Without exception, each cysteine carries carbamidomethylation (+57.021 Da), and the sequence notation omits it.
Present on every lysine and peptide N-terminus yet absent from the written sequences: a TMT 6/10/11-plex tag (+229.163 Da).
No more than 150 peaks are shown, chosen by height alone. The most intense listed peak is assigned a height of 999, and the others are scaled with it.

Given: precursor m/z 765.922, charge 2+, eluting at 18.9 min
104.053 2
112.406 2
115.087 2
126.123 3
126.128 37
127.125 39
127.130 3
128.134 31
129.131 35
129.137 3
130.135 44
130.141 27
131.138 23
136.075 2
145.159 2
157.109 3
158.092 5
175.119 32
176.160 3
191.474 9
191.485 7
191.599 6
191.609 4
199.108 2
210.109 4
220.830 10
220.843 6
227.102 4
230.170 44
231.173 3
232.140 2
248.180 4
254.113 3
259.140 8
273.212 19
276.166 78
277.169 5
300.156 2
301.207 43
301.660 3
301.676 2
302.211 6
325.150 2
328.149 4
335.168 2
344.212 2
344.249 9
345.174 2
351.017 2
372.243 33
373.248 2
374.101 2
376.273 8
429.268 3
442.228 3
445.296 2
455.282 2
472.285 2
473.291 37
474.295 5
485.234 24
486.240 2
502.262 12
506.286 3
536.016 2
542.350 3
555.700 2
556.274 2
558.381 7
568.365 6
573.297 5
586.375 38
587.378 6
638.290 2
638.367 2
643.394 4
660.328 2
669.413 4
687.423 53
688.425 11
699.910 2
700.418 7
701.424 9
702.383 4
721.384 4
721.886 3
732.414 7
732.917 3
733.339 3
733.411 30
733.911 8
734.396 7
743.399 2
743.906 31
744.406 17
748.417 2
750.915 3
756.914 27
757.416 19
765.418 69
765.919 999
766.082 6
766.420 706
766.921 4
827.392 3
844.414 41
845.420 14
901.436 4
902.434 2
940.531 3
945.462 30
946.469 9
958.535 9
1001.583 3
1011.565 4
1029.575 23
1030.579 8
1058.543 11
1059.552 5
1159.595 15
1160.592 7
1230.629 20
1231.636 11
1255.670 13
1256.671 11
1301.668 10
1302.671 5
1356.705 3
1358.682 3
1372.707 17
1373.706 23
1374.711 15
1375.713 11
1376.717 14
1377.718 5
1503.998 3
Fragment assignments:
* 765.919 = precursor 2+
* 766.420 = precursor 2+ 13C
* 276.166 = y2
* 687.423 = b5
* 130.135 = reporter ion
* 230.170 = intact tag
* 301.207 = b1
* 844.414 = y8
* 127.125 = reporter ion
* 586.375 = b4
* 473.291 = b3
* 126.128 = reporter ion
* 129.131 = reporter ion
* 372.243 = b2
* 175.119 = y1
* 128.134 = reporter ion
* 945.462 = y9
* 130.141 = reporter ion
* 756.914 = precursor-H2O 2+
* 485.234 = y4-NH3
* 1029.575 = b9
* 131.138 = reporter ion
* 1230.629 = y12
* 757.416 = precursor-H2O 2+ 13C
* 273.212 = a1
* 1159.595 = y11
* 845.420 = y8 13C
* 1255.670 = b11
* 502.262 = y4
* 688.425 = b5 13C
* 1058.543 = y10
* 1256.671 = b11 13C
* 1231.636 = y12 13C
* 946.469 = y9 13C
* 344.249 = a2
* 958.535 = b8
* 1030.579 = b9 13C
* 259.140 = y2-NH3
* 1160.592 = y11 13C
* 558.381 = a4
* 587.378 = b4 13C
* 568.365 = b4-H2O
* 302.211 = b1 13C
* 474.295 = b3 13C
* 277.169 = y2 13C
* 1059.552 = y10 13C
* 573.297 = y5
* 158.092 = y1-NH3
* 669.413 = b5-H2O
* 227.102 = int. PE
* 328.149 = int. PET
* 1011.565 = b9-H2O
* 766.921 = precursor 2+ 13C2
* 940.531 = b8-H2O
* 127.130 = reporter ion
* 129.137 = reporter ion
* 1001.583 = a9
* 1356.705 = b12
* 827.392 = y8-NH3
* 126.123 = reporter ion
* 231.173 = intact tag 13C
* 157.109 = y1-H2O
* 445.296 = a3
* 486.240 = y4-NH3 13C
* 199.108 = int. TP
* 556.274 = y5-NH3
* 373.248 = b2 13C
* 455.282 = b3-H2O
* 660.328 = y6
First choice: AATITPSSAPETR
How sure: 0.99
Also possible: none in contention
Molecular formula: C62[13C]4H112N17[15N]O23; Cleavages seen: 10 of 12; Observed mass: 1529.829 Da

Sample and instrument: Organism of origin: Oceanidesulfovibrio marinus. Recorded for this sample: run type: fraction series; strain: CS1; material: cells. Protease: trypsin. Spectra were acquired by HCD fragmentation; the instrument was Q Exactive Plus.